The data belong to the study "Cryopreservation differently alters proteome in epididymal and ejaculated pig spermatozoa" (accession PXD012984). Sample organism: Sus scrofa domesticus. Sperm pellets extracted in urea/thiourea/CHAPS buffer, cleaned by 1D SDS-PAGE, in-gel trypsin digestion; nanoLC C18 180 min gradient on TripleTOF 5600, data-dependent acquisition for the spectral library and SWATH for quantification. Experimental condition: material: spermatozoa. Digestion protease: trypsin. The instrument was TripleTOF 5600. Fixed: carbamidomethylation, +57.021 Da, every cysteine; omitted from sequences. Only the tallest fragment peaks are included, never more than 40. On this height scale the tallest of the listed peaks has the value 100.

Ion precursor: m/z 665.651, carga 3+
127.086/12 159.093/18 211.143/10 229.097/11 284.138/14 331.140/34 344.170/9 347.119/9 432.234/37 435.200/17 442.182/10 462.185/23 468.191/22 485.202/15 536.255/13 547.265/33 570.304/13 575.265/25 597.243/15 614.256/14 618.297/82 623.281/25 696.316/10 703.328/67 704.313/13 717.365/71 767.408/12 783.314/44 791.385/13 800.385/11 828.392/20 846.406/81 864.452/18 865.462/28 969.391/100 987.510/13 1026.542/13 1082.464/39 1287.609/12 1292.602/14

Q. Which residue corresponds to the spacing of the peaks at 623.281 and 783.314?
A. For a gap of 160.033, the match is cysteine (C) with carbamidomethylation, with residue mass 160.031.

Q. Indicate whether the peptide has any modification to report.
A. No, none.

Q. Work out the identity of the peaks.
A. y7 = 969.391; b6 = 703.328; y6 = 783.314; y8 = 1082.464; b3 = 331.140; b5 = 575.265; y5 = 623.281; b4 = 462.185; Imm-W = 159.093; y3 = 435.200; y7^2+ = 485.202; y10 = 1292.602; y4 = 536.255; b9 = 1026.542; b7 = 800.385; PL internal = 211.143; WC internal = 347.119

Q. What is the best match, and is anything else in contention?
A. CGLMLQPLIWCSTCQK (99%)